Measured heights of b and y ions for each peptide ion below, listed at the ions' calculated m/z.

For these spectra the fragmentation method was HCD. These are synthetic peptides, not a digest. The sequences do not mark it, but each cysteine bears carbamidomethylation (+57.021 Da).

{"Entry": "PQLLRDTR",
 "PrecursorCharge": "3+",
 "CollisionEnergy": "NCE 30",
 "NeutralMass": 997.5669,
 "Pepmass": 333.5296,
 "peaks": {"175.12": [90, "y1"],"226.12": [60, "b2"],"274.15": [10, "y4++"],"276.17": [1000, "y2"],"330.69": [40, "y5++"],"339.20": [20, "b3"],"387.24": [220, "y6++"],"391.19": [60, "y3"],"451.26": [420, "y7++"]}}

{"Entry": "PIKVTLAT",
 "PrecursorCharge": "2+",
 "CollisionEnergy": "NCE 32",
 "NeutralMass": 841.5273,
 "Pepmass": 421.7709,
 "peaks": {"120.07": [1000, "y1"],"191.10": [320, "y2"],"211.14": [220, "b2"],"270.18": [30, "b5++"],"326.72": [40, "b6++"],"339.24": [320, "b3"],"362.24": [40, "b7++"],"438.31": [170, "b4"],"539.36": [160, "b5"],"632.40": [130, "y6"],"652.44": [180, "b6"],"723.48": [130, "b7"],"745.48": [60, "y7"]}}

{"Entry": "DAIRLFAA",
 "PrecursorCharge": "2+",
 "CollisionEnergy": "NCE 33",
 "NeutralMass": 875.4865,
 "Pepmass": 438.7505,
 "peaks": {"161.09": [480, "y2"],"187.07": [220, "b2"],"228.63": [40, "b4++"],"285.17": [30, "b5++"],"300.16": [30, "b3"],"308.16": [30, "y3"],"456.26": [610, "b4"],"569.34": [650, "b5"],"577.35": [370, "y5"],"690.43": [790, "y6"],"716.41": [1000, "b6"],"761.47": [40, "y7"],"787.45": [370, "b7"]}}